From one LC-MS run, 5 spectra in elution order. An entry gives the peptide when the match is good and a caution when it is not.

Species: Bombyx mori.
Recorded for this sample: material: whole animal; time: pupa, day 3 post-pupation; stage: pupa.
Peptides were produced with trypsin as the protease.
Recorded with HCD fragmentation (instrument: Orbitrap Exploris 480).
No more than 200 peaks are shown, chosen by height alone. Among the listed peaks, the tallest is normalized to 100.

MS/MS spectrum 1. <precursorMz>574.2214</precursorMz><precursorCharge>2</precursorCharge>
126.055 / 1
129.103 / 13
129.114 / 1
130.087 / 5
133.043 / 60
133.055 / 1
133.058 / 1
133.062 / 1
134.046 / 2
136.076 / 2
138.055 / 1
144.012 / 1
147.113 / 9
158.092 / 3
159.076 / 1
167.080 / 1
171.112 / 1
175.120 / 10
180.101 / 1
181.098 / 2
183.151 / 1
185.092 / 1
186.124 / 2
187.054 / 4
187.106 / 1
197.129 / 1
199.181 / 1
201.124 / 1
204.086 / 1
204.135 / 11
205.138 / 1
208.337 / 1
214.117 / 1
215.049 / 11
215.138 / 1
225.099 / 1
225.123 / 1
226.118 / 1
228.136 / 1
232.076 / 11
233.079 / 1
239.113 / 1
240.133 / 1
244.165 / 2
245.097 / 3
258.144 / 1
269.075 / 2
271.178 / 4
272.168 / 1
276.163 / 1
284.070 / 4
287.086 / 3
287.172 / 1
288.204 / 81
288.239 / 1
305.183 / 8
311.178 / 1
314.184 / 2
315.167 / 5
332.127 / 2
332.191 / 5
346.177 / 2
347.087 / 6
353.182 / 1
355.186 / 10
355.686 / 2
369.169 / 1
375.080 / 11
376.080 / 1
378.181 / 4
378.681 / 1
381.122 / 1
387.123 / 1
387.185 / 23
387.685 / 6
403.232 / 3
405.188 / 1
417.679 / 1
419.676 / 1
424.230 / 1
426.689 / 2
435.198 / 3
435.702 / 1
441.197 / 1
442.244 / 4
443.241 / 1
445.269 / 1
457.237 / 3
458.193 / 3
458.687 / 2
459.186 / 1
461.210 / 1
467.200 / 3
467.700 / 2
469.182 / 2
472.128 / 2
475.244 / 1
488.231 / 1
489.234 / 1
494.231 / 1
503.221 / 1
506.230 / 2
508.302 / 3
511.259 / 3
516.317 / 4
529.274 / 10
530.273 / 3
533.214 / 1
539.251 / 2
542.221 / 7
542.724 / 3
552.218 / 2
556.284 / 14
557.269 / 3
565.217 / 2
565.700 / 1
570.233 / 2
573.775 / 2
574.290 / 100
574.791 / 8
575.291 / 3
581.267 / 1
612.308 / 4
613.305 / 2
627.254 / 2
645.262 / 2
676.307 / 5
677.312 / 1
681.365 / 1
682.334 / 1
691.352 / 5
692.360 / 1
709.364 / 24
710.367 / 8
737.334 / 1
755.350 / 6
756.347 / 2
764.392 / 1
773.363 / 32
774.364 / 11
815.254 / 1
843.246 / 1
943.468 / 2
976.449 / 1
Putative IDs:
1) C(+39.99)AC(+57.02)PM(+15.99)SHTGK: 0.75
Matched peaks: 133.043 imm. C(cam); 773.363 y7+; 709.364 y7-CH4SO+; 387.185 y7++; 129.103 y1-H2O+; 375.080 b3+; 215.049 b2+; 774.364 y7+ M+1; 204.135 y2+; 529.274 y5+; 355.186 y7-CH4SO++; 147.113 y1+; 710.367 y7-CH4SO+ M+1; 305.183 y3+; 542.221 p-CH4SO++; 347.087 a3+; 755.350 y7-H2O+; 387.685 y7++ M+1; 676.307 y6+; 130.087 y1-NH3+; 187.054 a2+; 378.181 y7-H2O++; 442.244 y4+; 612.308 y6-CH4SO+; 467.200 y8++; 542.724 p-CH4SO++ M+1; 511.259 y5-H2O+; 458.193 y8-H2O++; 530.273 y5+ M+1; 435.198 y8-CH4SO++; 355.686 y7-CH4SO++ M+1; 458.687 y8-NH3++; 565.217 p-H2O++; 756.347 y7-H2O+ M+1; 627.254 int PM(+15.99)SHTG; 467.700 y8++ M+1; 570.233 int PM(+15.99)SHT; 332.127 int PM(+15.99)S; 186.124 y2-H2O+; 472.128 b4+; 424.230 y4-H2O+; 677.312 y6+ M+1; 435.702 y8-CH4SO++ M+1; 378.681 y7-H2O++ M+1; 187.106 y2-NH3+; 459.186 y8-NH3++ M+1; 376.080 b3+ M+1; 205.138 y2+ M+1; 287.172 y3-H2O+

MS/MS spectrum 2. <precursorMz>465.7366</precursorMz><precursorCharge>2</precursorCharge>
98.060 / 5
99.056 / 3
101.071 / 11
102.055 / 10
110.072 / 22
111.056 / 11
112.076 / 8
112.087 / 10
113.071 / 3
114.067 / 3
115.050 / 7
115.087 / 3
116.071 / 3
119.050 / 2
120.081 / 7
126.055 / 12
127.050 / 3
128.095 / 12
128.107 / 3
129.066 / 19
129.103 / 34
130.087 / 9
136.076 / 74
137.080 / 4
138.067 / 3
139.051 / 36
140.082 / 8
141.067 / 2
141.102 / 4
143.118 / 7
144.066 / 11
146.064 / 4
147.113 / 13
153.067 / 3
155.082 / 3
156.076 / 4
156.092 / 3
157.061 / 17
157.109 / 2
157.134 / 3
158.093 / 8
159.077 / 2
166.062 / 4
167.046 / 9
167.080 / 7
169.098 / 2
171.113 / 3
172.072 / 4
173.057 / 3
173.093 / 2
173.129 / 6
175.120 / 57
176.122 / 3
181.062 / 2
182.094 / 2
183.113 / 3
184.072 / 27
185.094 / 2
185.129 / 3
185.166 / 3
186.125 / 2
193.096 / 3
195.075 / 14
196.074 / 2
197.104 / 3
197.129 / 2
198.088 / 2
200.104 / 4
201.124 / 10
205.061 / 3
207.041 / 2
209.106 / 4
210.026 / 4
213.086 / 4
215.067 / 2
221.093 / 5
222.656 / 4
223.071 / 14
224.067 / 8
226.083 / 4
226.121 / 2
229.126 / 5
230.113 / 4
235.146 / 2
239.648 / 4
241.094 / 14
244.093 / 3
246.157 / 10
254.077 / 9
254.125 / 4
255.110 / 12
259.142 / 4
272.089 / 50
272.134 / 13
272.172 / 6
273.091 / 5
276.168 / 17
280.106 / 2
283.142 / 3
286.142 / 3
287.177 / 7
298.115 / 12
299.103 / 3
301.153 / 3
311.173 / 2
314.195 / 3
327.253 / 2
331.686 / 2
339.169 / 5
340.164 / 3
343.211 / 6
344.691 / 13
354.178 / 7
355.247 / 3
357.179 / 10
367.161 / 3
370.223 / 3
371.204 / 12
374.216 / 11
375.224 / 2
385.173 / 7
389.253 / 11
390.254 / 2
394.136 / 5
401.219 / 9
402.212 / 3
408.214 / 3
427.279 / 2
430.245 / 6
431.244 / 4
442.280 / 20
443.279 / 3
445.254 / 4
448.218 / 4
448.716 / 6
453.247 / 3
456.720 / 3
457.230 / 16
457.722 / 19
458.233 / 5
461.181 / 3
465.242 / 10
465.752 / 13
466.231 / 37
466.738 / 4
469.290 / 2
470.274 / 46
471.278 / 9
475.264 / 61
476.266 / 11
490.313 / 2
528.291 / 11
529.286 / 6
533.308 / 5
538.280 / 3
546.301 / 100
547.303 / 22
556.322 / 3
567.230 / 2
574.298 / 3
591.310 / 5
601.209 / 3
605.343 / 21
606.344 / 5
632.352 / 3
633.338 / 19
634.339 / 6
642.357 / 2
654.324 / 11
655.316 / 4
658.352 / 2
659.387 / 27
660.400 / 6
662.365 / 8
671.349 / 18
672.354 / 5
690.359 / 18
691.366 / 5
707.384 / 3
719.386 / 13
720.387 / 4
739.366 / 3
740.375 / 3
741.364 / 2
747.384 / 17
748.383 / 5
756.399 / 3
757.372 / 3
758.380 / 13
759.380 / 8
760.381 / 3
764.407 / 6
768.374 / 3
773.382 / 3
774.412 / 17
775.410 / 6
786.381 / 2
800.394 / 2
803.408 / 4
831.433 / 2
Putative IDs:
1) (+42.01)-GGDLATQAR: 0.80
Matched peaks: 546.301 y5+; 475.264 y4+; 175.120 y1+; 272.089 b3+; 139.051 b2-H2O+; 659.387 y6+; 547.303 y5+ M+1; 129.066 a2+; 774.412 y7+; 157.061 b2+; 476.266 y4+ M+1; 528.291 y5-H2O+; 374.216 y3+; 101.071 imm. Q; 112.087 imm. R-NH3; 246.157 y2+; 357.179 a4+; 254.077 b3-H2O+; 158.093 y1-NH3+; 385.173 b4+; 775.410 y7+ M+1; 273.091 b3+ M+1; 756.399 y7-H2O+; 286.142 int GDL; 367.161 b4-H2O+; 301.153 int ATQ; 283.142 int ATQ-H2O; 244.093 a3+; 176.122 y1+ M+1; 157.109 y1-H2O+; 642.357 y6-NH3+; 831.433 y8+

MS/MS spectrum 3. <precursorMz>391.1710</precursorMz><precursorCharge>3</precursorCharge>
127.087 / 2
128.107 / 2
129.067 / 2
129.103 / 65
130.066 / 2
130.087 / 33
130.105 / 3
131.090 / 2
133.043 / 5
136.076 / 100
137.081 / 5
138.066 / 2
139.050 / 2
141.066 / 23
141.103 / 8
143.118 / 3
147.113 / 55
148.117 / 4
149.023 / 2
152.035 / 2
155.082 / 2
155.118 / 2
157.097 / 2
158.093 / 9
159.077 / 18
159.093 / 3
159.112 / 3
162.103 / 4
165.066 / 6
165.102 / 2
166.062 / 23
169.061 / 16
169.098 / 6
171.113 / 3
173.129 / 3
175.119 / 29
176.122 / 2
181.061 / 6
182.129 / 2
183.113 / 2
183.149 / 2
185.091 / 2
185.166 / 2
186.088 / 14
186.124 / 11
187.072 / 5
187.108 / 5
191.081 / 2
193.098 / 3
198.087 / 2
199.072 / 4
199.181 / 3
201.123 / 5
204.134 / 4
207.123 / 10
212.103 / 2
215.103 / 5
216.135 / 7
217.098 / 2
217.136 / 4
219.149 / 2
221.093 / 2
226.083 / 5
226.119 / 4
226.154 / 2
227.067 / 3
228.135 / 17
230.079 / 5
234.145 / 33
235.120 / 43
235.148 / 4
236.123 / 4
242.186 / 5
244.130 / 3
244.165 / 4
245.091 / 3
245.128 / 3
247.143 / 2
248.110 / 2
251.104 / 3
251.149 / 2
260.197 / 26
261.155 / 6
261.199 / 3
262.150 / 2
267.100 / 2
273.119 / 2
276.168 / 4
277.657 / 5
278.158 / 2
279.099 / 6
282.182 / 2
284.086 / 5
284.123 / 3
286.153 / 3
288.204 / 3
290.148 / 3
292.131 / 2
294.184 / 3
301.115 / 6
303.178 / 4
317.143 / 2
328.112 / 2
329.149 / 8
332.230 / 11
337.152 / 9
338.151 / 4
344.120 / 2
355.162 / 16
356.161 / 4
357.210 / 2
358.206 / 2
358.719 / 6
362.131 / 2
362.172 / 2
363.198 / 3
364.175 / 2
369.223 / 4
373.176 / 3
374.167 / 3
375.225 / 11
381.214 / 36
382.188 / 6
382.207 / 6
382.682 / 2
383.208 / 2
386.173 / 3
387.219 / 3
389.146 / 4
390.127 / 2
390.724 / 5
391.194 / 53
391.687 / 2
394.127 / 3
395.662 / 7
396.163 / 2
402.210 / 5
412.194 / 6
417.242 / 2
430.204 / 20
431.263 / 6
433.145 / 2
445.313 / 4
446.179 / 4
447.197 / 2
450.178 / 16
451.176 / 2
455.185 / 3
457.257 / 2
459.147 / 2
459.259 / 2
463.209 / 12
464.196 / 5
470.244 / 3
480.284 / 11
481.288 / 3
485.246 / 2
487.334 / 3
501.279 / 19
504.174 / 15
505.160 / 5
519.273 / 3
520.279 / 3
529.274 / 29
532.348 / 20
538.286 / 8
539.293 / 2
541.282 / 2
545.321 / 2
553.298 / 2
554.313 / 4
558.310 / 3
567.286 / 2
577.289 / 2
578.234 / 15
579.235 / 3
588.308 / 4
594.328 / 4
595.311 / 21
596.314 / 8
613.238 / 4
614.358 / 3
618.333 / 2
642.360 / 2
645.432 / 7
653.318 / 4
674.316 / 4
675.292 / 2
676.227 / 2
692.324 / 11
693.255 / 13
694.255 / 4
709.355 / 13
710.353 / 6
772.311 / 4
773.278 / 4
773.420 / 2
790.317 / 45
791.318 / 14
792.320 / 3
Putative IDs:
1) FPHPN(+0.98)DC(+57.02)QR: 0.90
Modified residues: deamidation on N5 and carbamidomethylation on C7
Monoisotopic mass: 1170.4876 Da
Protein match: Chitin-binding type-2 domain-containing protein (101739926, A0A8R2AIH9)
Order not shown by the fragments: F1-P2, P4-N5
Matched peaks: 790.317 y6+; 175.119 y1+; 578.234 y4+; 791.318 y6+ M+1; 463.209 y3+; 158.093 y1-NH3+; 395.662 y6++; 382.188 b3+; 464.196 y7++; 133.043 imm. C(cam); 303.178 y2+; 772.311 y6-H2O+; 446.179 y3-NH3+; 579.235 y4+ M+1; 245.128 b2+; 286.153 y2-NH3+; 455.185 y7-H2O++; 792.320 y6+ M+2; 396.163 y6++ M+1; 176.122 y1+ M+1; 364.175 b3-H2O+

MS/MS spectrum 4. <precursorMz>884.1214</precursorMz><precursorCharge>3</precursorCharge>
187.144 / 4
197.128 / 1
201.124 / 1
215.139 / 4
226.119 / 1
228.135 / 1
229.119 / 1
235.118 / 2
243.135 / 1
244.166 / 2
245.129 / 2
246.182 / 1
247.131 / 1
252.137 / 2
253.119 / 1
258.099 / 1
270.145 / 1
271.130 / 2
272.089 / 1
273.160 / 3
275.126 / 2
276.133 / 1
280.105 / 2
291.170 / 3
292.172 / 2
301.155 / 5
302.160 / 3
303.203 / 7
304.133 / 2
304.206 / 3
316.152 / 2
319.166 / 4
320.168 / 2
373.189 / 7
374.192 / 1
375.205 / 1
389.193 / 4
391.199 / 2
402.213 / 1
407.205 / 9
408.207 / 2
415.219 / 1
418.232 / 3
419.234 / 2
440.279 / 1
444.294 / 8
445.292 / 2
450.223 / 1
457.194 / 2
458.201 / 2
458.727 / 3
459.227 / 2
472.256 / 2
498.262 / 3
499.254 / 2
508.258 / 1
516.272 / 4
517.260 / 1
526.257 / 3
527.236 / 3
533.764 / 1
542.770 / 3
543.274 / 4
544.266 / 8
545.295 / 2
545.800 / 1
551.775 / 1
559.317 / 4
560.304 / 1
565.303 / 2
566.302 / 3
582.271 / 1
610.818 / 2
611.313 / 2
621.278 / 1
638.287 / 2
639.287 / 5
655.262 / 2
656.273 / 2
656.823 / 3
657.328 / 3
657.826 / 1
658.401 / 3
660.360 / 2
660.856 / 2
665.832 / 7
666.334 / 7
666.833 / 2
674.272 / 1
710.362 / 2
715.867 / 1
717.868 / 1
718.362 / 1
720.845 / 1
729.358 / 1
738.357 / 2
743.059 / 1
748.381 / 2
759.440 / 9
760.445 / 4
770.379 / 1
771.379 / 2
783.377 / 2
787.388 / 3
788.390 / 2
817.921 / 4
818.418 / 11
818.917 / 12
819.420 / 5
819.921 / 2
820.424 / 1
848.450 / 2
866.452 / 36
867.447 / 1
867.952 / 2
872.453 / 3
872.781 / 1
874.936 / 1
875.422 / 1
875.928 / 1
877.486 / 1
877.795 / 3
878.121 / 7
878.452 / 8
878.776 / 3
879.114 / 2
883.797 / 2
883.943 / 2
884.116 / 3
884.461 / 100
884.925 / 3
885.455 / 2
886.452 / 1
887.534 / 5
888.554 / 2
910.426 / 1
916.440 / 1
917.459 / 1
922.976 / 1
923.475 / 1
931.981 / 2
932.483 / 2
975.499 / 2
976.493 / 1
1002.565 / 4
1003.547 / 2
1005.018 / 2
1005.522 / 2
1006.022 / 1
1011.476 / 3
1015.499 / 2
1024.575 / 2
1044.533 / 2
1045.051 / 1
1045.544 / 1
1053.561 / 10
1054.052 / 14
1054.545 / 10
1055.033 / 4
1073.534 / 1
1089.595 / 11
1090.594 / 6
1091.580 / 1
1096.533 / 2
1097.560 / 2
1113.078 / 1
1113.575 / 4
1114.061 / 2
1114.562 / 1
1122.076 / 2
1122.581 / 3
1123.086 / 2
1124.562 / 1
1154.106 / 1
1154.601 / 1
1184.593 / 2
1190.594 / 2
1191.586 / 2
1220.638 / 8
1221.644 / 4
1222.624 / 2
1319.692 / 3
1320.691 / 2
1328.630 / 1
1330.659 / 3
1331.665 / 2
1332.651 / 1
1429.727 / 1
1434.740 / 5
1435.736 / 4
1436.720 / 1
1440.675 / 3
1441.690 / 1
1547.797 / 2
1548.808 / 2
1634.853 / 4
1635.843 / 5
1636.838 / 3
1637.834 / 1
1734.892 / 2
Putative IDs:
1) (+43.01)-LNHHPFQVSIDVMSDKTVDAVVR: 0.70
Matched peaks: 1089.595 y10+; 1053.561 y19++; 759.440 y7+; 444.294 y4+; 1220.638 y11+; 878.452 p-H2O+++ M+1; 666.334 b11++; 878.121 p-H2O+++; 373.189 int PFQ; 1090.594 y10+ M+1; 1434.740 y13+; 1635.843 y15+ M+1; 887.534 y8+; 1634.853 y15+; 817.921 y15++; 1221.644 y11+ M+1; 1435.736 y13+ M+1; 559.317 y5+; 760.445 y7+ M+1; 1113.575 y20-NH3++; 1002.565 y9+; 543.274 b9-H2O++; 1636.838 y15+ M+2; 884.116 p+++; 1319.692 y12+; 1122.581 y20++ M+1; 658.401 y6+; 660.360 y12++; 666.833 b11++ M+1; 472.256 int PFQV; 660.856 y12++ M+1; 545.295 y10++; 1320.691 y12+ M+1; 1547.797 y14+; 1122.076 y20++; 610.818 y11++; 1005.018 y18++; 1005.522 y18++ M+1; 316.152 int SID; 1548.808 y14+ M+1; 1190.594 y21++; 1123.086 y20++ M+2; 1044.533 y19-H2O++; 459.227 int IDVM; 771.379 b6-H2O+; 917.459 b7+; 923.475 y17-NH3++ M+1; 374.192 int PFQ M+1; 415.219 int VSID; 1006.022 y18++ M+2; 1045.544 y19-NH3++ M+1; 1637.834 y15+ M+3; 1113.078 y20-H2O++; 450.223 b7-H2O++; 715.867 b12++; 717.868 y13++; 1045.051 y19-NH3++; 375.205 int FQV; 922.976 y17-NH3++; 545.800 y10++ M+1

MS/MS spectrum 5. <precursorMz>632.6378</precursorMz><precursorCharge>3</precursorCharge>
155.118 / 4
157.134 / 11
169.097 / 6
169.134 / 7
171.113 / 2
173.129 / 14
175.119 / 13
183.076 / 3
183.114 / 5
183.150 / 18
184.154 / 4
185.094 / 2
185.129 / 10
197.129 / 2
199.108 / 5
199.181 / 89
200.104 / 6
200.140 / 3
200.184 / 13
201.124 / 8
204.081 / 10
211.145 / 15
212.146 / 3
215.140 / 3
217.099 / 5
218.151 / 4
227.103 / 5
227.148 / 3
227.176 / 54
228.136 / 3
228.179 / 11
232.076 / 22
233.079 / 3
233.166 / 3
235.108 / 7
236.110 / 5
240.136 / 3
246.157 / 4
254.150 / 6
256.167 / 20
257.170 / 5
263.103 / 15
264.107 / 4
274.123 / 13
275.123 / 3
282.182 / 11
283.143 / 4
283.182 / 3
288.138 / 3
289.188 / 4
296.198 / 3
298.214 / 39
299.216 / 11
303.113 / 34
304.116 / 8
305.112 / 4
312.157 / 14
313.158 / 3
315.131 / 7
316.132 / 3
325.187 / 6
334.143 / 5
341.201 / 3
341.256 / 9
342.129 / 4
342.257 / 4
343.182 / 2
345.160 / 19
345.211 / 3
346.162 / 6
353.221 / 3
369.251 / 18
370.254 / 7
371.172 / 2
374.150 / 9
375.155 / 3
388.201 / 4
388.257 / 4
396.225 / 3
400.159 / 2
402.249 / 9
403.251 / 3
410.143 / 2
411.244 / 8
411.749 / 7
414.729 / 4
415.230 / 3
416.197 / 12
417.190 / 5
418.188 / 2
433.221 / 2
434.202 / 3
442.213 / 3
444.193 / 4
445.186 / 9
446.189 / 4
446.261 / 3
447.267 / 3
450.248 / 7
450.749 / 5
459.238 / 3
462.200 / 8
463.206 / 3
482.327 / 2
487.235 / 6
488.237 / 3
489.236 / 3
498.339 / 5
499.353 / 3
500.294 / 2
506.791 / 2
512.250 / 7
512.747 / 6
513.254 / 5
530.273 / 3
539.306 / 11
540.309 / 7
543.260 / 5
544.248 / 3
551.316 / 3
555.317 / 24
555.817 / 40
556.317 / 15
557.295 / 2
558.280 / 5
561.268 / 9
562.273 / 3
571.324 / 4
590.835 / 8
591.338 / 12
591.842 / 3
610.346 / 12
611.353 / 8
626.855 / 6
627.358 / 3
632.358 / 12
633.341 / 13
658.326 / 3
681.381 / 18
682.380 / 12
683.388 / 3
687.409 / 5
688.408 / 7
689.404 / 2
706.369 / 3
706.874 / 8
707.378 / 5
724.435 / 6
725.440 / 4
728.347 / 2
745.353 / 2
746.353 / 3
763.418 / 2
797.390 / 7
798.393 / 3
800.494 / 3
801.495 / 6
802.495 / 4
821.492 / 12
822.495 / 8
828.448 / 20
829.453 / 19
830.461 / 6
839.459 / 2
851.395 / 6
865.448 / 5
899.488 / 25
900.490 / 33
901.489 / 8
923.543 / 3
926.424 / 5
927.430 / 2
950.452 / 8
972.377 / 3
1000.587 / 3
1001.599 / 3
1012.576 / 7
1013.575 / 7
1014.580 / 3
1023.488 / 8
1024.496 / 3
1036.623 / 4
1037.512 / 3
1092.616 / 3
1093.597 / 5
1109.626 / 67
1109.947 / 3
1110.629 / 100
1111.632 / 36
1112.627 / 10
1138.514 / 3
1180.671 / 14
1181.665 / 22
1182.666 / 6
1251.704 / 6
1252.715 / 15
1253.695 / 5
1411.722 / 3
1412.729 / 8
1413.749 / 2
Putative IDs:
1) QADFVPVDPEDMYVAAK selected as M+1: 0.90
Modified residues: none
Monoisotopic mass: 1893.8819 Da
Protein match: Transferrin (692564, O97158)
Order not shown by the fragments: Q1-A2, D11-M12, A16-K17
Matched peaks: 561.268 b5+; 1023.488 y9+; 462.200 b4+; 201.124 y2-NH3+; 512.250 y9++; 315.131 b3+; 797.390 y7+; 200.104 b2+; 512.747 y9++ M+1; 543.260 b5-H2O+; 926.424 y8+; 289.188 y3+; 444.193 b4-H2O+; 218.151 y2+; 388.257 y4+; 1138.514 y10+; 562.273 b5+ M+1; 798.393 y7+ M+1; 551.316 y5+; 1024.496 y9+ M+1; 316.132 b3+ M+1; 434.202 a4+; 200.140 y2-H2O+; 183.076 b2-NH3+; 463.206 b4+ M+1; 658.326 b6+; 927.430 y8+ M+1